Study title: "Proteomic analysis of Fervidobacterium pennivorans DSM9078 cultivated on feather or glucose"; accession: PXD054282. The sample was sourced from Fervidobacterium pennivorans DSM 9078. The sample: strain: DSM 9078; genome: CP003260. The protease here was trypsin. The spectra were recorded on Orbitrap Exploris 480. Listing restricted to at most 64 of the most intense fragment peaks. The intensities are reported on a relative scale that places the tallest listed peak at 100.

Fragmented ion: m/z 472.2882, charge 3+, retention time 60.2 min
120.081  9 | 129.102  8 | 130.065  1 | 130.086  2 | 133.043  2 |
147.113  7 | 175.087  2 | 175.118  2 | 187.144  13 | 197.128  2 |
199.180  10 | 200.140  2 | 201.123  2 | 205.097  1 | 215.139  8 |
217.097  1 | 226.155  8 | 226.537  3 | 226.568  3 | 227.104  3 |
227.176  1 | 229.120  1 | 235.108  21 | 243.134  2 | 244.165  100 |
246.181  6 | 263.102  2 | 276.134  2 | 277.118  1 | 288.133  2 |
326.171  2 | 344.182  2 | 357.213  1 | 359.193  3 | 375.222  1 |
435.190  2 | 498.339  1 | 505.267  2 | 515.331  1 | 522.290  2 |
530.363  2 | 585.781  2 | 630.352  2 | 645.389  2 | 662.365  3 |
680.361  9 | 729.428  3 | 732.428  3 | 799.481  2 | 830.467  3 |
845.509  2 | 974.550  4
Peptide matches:
#1 LITIELSN[Deamidated]GKVVK (90%)
Monoisotopic mass: 1413.8443 Da
Explained intensity: 17%
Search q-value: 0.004
Source protein: Hydrogenase, Fe-only (Ferpe_0862, H9UBT3)
Organism: Fervidobacterium pennivorans
Observed mass: 1413.843 Da
Residues whose order the peaks leave open: T3-I4, G9-V11
Peaks accounted for: 129.102 [y1-H2O]; 130.086 [y1-NH3]; 147.113 [y1]; 199.180 [a2]; 227.176 [b2]; 246.181 [y2]; 530.363 [y5]; 645.389 [y6]; 732.428 [y7]; 845.509 [y8]; 974.550 [y9]